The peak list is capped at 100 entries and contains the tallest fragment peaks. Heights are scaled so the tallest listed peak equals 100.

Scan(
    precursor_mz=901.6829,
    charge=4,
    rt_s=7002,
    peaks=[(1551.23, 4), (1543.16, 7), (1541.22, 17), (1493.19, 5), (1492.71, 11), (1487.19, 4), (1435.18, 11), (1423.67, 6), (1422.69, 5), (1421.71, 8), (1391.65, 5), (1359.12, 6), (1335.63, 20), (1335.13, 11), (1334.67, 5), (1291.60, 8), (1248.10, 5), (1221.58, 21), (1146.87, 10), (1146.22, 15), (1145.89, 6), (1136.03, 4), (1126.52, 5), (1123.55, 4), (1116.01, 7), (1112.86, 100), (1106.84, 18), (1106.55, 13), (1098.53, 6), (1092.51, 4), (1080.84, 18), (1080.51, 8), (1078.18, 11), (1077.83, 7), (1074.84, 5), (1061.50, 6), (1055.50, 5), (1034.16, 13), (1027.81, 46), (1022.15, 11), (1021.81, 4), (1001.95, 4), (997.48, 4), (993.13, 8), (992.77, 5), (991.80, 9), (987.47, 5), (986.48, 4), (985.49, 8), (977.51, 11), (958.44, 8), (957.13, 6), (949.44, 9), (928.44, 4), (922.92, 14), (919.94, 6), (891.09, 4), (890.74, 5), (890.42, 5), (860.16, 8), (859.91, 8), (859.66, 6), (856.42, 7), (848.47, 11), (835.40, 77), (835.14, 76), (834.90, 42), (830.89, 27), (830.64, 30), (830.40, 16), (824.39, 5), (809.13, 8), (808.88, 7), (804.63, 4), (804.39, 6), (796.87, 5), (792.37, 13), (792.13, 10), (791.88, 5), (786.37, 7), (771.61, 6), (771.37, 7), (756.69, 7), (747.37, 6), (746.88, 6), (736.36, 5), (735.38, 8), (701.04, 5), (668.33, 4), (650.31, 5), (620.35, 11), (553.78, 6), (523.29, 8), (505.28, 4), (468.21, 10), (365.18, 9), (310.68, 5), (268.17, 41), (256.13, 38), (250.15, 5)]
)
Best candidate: APVPGTPDSLSSGSSRDVQGTDASLDEELDRVKMS (0.99)
Monoisotopic mass: 3602.7006 Da | Precursor mass error: +0.5 ppm | Intensity explained: 64% | Bond coverage: 21 of 34 | Order taken from the database: A1-P2, P4-G5, P7-D8, G13-Q19, G20-T21, R31-V32, K33-S35
Peak identities: 250.15 is b3-H2O, 256.13 is PGT internal, 268.17 is b3, 310.68 is y5(2+), 365.18 is y3, 468.21 is PGTPD internal, 505.28 is b6-H2O, 523.29 is b6, 553.78 is y9(2+), 620.35 is y5, 735.38 is b8, 746.88 is y13(2+), 804.39 is y14(2+), 834.90 is y32(4+), 835.14 is y32(4+) M+1, 835.40 is y32(4+) M+2, 848.47 is y7, 859.66 is y33(4+), 859.91 is y33(4+) M+1, 860.16 is y33(4+) M+2, 890.42 is y25(3+), 919.94 is b19(2+), 957.13 is y27(3+), 977.51 is y8, 1027.81 is y29(3+), 1061.50 is y30(3+), 1080.51 is b32(3+), 1080.84 is b32(3+) M+1, 1106.55 is y9, 1112.86 is y32(3+), 1123.55 is y20-H2O(2+), 1126.52 is b24-H2O(2+), 1145.89 is y33(3+), 1146.22 is y33(3+) M+1, 1221.58 is y10, 1248.10 is y23(2+), 1291.60 is y24(2+), 1334.67 is y11, 1335.13 is y25(2+), 1335.63 is y25(2+) M+1, 1391.65 is y26(2+), 1421.71 is y12, 1435.18 is b29(2+), 1492.71 is y13, 1541.22 is y29(2+)

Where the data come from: Species listed for the study: Homo sapiens and Mus musculus. Cleaved with trypsin. The mass spectrometer was Q Exactive.